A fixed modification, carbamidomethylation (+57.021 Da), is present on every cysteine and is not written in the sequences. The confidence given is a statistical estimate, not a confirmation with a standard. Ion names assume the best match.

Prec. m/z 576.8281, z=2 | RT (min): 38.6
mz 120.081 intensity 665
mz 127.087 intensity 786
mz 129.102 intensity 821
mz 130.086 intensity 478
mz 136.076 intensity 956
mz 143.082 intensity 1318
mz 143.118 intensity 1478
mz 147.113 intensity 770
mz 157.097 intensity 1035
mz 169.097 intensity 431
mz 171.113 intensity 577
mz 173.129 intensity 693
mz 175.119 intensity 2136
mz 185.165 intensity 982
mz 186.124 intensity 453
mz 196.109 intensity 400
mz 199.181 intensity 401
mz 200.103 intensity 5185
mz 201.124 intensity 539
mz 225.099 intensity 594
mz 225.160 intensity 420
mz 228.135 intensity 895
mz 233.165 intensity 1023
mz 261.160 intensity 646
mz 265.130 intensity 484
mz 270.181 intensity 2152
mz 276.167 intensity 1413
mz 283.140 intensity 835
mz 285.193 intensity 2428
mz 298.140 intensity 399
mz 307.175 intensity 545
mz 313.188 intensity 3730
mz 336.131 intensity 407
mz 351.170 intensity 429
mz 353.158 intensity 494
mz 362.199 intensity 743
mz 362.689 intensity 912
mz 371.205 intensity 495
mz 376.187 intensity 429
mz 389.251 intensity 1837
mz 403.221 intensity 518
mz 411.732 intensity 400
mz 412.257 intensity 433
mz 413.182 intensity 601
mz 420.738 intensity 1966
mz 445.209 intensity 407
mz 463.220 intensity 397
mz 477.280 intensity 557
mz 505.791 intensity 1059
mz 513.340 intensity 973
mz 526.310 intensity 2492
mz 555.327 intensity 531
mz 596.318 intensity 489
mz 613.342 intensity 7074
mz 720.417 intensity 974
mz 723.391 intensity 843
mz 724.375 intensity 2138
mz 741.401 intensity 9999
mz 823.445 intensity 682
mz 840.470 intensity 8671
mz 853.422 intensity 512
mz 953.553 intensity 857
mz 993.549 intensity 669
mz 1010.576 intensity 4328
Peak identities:
m/z 175.12: y1
m/z 276.17: y2
m/z 389.25: y3
m/z 526.31: y4
m/z 613.34: y5
m/z 307.18: y5++
m/z 741.40: y6
m/z 371.21: y6++
m/z 840.47: y7
m/z 420.74: y7++
m/z 953.55: y8
m/z 477.28: y8++
m/z 1010.58: y9
m/z 505.79: y9++
m/z 143.08: b1
m/z 200.10: b2
m/z 313.19: b3
m/z 412.26: b4
m/z 596.32: y5-NH3
m/z 723.39: y6-H2O
m/z 724.38: y6-NH3
m/z 362.20: y6-H2O++
m/z 362.69: y6-NH3++
m/z 823.45: y7-NH3
m/z 411.73: y7-H2O++
m/z 993.55: y9-NH3
m/z 285.19: a3
m/z 143.12: GL-CO internal
m/z 171.11: GL internal
m/z 225.10: SH internal
m/z 228.14: VQ internal
m/z 270.18: GLV internal
m/z 353.16: QSH internal
Proposed peptide: [Carbamyl]-VGLVQSHLTR
Confidence: almost certain, 99%
Mods: carbamylation on the N-terminus
Chemical formula: C49H85N17O15
Theoretical neutral mass: 1151.6411 Da
Intensity explained: 78%
Cleavages seen: 9 of 9
Protein: Protein phosphatase 1F (PPM1F, P49593)
Species: Homo sapiens
Observed mass: 1151.642 Da

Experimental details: Species sampled: Homo sapiens. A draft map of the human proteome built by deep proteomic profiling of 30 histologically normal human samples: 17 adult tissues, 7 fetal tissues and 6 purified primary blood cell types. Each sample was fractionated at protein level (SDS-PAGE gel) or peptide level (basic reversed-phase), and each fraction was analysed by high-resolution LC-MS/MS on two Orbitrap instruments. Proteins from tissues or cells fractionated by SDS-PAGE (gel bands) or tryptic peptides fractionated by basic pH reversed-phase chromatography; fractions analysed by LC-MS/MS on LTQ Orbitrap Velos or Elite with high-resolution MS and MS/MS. Conditions of this sample: clinical group: histologically normal; time: adult; material: monocytes; extract: basic reversed-phase peptide fractionation; method: basic reversed-phase fractionation, LTQ Orbitrap Elite; fraction: 26. Fragmentation by HCD.